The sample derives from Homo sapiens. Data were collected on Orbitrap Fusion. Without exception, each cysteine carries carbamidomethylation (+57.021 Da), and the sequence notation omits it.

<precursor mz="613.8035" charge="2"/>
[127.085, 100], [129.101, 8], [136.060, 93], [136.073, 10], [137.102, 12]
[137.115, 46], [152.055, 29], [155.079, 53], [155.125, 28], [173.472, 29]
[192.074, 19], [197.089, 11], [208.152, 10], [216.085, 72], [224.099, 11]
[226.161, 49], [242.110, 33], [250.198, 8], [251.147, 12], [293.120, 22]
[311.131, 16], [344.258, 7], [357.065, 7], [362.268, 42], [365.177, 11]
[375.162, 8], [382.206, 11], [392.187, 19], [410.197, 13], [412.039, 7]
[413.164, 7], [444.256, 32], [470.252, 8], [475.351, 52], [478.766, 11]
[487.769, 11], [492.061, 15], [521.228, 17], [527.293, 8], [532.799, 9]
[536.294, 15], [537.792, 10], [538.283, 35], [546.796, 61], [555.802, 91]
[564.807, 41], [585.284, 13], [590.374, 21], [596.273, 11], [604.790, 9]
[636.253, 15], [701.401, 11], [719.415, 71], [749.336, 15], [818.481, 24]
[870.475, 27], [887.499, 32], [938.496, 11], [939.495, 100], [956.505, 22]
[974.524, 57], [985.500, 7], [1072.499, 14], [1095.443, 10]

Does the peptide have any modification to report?
Yes, modified as follows: phosphorylation on S4, a heavy SILAC label on K9 and a heavy SILAC label on K11.

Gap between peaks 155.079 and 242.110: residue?
Observed difference: 87.031. Matching residue: serine (S). Residue mass: 87.032.

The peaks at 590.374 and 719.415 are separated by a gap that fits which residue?
The residue mass of glutamate (E) is 129.043, which matches the gap of 129.041.

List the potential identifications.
{"GPSS[Phospho]VEDIK[Label:13C(6)15N(2)]AK[Label:13C(6)15N(2)]": "99%"}

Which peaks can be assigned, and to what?
127.085: a2, 137.115: y1-H2O, 155.079: b2, 155.125: y1, 208.152: y2-H2O, 224.099: b3-H2O, 226.161: y2, 242.110: b3, 250.198: internal IK[Label:13C(6)15N(2)], 311.131: b4-H3PO4, 344.258: y3-H2O, 362.268: y3, 410.197: b5-H3PO4, 444.256: y8-H3PO4²⁺, 475.351: y4, 487.769: y9-H3PO4²⁺, 536.294: y10-H3PO4²⁺, 564.807: precursor-H3PO4²⁺, 585.284: y10²⁺, 590.374: y5, 604.790: precursor-H2O²⁺, 701.401: y6-H2O, 719.415: y6, 818.481: y7, 887.499: y8-H3PO4

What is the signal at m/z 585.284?
Identity of m/z 585.284: y10²⁺ - the last 10 residues (PSSVEDIKAK), charge 2+.

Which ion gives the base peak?
The ion observed at m/z 127.085 is a2. It represents the first 2 residues (GP), charge 1+, minus CO.

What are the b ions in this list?
b2 and b3.